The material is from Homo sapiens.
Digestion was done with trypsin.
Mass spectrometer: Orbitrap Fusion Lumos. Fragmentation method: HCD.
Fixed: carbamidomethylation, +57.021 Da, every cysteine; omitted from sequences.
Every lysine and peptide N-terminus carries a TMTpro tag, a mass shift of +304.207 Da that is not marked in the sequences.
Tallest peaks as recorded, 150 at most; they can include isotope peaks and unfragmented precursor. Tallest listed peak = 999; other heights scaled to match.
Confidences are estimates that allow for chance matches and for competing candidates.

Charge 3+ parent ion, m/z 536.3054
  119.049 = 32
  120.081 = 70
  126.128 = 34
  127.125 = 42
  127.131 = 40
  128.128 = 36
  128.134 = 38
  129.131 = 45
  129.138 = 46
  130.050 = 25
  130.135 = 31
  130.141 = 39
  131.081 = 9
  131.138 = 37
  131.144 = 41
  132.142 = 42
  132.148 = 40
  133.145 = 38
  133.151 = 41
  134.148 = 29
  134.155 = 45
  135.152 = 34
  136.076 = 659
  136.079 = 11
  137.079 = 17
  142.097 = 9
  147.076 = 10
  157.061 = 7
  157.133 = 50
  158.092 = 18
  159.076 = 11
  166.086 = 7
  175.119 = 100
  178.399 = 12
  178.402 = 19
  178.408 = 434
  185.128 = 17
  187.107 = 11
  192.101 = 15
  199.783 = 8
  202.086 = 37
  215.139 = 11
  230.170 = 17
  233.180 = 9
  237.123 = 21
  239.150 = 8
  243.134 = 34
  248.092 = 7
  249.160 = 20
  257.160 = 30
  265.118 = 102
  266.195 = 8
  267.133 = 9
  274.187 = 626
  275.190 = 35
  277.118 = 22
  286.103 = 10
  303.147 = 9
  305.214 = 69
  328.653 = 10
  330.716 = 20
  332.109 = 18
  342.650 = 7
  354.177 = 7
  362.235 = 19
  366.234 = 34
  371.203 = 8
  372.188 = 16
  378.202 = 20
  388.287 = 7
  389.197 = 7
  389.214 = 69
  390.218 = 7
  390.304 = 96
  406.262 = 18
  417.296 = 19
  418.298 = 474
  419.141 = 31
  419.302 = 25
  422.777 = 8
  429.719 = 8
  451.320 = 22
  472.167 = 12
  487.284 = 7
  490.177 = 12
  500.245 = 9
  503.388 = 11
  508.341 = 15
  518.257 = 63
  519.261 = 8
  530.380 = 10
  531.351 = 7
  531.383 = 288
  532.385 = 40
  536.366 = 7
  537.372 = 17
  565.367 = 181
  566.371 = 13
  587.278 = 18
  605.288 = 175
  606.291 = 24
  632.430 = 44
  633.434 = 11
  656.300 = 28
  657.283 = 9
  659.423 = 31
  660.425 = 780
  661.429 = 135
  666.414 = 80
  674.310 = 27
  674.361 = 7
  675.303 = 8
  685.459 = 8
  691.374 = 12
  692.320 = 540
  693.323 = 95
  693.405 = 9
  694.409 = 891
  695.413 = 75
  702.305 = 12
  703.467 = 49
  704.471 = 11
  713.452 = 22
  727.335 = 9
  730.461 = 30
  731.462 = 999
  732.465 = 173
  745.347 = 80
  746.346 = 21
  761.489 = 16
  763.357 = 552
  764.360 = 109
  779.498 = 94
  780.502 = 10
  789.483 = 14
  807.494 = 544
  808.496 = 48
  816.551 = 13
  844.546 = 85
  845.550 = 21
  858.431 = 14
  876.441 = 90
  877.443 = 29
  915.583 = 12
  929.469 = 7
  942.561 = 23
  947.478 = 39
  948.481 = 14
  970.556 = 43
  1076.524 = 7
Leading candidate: ILEALASSEDVR [0.99]
Cleavages seen: 11 of 11; Source protein: Leucyl-cystinyl aminopeptidase (LNPEP, Q9UIQ6); Position in protein: 893-904; Species: Homo sapiens; Observed mass: 1605.894 Da; Residues the ladder does not order: none
Marked peaks: 731.462 b4, 660.425 b3, 274.187 y2, 763.357 y7, 692.320 y6, 418.298 b1, 531.383 b2, 605.288 y5, 732.465 b4+i, 661.429 b3+i, 764.360 y7+i, 175.119 y1, 390.304 a1, 693.323 y6+i, 876.441 y8, 844.546 b5, 745.347 y7-H2O, 305.214 intact tag, 389.214 y3, 518.257 y4, 157.133 int. AL-CO, 703.467 a4, 129.138 reporter, 129.131 reporter, 134.155 reporter, 632.430 a3, 132.142 reporter, 127.125 reporter, 131.144 reporter, 133.151 reporter, 127.131 reporter, 132.148 reporter, 532.385 b2+i, 130.141 reporter, 947.478 y9, 128.134 reporter, 133.145 reporter, 131.138 reporter, 128.128 reporter, 275.190 y2+i, 135.152 reporter, 126.128 reporter, 243.134 int. LE, 130.135 reporter, 419.141 int. SSED, 257.160 y2-NH3, 134.148 reporter, 877.443 y8+i, 674.310 y6-H2O, 419.302 b1+i, 606.291 y5+i, 713.452 b4-H2O, 746.346 y7-H2O+i, 845.550 b5+i, 158.092 y1-NH3, 587.278 y5-H2O, 332.109 int. SED, 185.128 int. AL, 372.188 y3-NH3, 858.431 y8-H2O, 948.481 y9+i, 816.551 a5, 915.583 b6, 215.139 int. LE-CO, 633.434 a3+i, 503.388 a2, 704.471 a4+i, 159.076 int. AS, 500.245 y4-H2O, 303.147 y5^2, 131.081 int. AS-CO, 429.719 y8-H2O^2, 371.203 y3-H2O, 519.261 y4+i, 929.469 y9-H2O, 390.218 y3+i, 1076.524 y10